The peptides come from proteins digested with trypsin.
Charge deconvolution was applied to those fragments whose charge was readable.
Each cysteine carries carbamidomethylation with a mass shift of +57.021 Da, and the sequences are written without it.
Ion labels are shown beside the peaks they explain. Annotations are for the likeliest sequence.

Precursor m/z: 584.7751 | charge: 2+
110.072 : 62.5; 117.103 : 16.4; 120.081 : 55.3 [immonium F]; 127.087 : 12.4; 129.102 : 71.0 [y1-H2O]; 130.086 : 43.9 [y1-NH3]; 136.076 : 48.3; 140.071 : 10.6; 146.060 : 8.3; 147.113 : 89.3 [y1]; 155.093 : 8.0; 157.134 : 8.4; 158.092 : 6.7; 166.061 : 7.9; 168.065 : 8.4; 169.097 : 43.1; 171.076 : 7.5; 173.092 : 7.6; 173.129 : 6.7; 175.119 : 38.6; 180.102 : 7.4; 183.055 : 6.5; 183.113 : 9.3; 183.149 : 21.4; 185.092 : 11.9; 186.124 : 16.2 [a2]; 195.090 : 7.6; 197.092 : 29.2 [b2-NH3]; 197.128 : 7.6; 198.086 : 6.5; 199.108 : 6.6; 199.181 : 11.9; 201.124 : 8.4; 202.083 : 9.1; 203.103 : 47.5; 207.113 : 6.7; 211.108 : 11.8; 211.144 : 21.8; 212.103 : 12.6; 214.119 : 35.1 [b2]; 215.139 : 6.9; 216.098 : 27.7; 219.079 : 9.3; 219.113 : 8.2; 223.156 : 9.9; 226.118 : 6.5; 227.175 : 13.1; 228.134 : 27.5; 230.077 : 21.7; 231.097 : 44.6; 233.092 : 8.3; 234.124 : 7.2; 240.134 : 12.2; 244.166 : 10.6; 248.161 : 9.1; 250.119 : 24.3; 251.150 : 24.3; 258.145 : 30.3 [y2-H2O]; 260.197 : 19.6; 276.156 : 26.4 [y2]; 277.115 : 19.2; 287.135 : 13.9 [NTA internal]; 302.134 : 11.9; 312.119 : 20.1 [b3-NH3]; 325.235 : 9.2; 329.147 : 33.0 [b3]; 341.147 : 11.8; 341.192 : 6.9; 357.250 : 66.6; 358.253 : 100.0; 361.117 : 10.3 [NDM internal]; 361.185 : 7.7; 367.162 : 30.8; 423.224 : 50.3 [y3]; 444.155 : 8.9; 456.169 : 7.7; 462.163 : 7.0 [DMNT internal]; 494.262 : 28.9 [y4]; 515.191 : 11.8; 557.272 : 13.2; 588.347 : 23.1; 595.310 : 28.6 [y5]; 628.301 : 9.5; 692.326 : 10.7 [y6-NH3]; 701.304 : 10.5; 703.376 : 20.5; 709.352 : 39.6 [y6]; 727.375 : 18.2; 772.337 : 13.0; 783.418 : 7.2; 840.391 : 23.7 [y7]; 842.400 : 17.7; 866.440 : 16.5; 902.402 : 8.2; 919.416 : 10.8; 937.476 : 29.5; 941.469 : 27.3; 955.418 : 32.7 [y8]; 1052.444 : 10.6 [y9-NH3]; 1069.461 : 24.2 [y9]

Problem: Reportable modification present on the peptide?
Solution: Nope.

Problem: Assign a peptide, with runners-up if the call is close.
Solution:
1. VNDMNTAFEK (confidence 90%)

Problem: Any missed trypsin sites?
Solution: It has none.

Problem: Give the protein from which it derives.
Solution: SFRICE_008873 (SFRICE_008873, A0A2H1VGV3, Spodoptera frugiperda), residues 975 to 984.

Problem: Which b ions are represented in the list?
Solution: b2 and b3.

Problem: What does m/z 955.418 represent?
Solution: Ion: y8. m/z: 955.418. Corresponds to the last 8 residues (DMNTAFEK), charge 1+.